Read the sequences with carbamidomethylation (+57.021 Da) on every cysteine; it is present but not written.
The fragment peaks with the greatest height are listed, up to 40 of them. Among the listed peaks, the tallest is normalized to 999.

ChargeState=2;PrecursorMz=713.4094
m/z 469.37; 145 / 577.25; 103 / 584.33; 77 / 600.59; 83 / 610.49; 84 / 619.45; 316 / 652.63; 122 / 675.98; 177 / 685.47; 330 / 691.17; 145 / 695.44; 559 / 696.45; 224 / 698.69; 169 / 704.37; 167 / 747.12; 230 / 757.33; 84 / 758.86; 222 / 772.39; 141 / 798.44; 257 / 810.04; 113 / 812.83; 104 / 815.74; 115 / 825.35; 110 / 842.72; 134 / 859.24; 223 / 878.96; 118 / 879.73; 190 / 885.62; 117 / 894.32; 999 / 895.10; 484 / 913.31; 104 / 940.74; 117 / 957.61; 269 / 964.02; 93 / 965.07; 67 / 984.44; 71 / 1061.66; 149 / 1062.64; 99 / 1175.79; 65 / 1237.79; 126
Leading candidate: QLNIPIYGGPLALG
Assignment confidence: likely
Assignments:
m/z 469.37; 145 "b4" / 577.25; 103 "none" / 584.33; 77 "y7" / 600.59; 83 "none" / 610.49; 84 "none" / 619.45; 316 "none" / 652.63; 122 "none" / 675.98; 177 "none" / 685.47; 330 "none" / 691.17; 145 "none" / 695.44; 559 "none" / 696.45; 224 "none" / 698.69; 169 "none" / 704.37; 167 "precursor-H2O++" / 747.12; 230 "none" / 757.33; 84 "none" / 758.86; 222 "none" / 772.39; 141 "none" / 798.44; 257 "none" / 810.04; 113 "none" / 812.83; 104 "none" / 815.74; 115 "none" / 825.35; 110 "none" / 842.72; 134 "none" / 859.24; 223 "none" / 878.96; 118 "none" / 879.73; 190 "none" / 885.62; 117 "none" / 894.32; 999 "none" / 895.10; 484 "none" / 913.31; 104 "none" / 940.74; 117 "none" / 957.61; 269 "y10" / 964.02; 93 "none" / 965.07; 67 "none" / 984.44; 71 "none" / 1061.66; 149 "none" / 1062.64; 99 "none" / 1175.79; 65 "none" / 1237.79; 126 "b12"

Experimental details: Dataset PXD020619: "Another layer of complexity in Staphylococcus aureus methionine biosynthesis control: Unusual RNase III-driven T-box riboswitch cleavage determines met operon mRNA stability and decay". The sample was taken from Staphylococcus aureus subsp. aureus str. Newman. Sample conditions: strain: Newman; material: cells; medium: chemically defined medium without methionine; treatment: methionine addition after methionine deprivation; dose: 10 mM methionine. The digest was prepared with trypsin. Expect fragment mass errors of up to 0.5 m/z.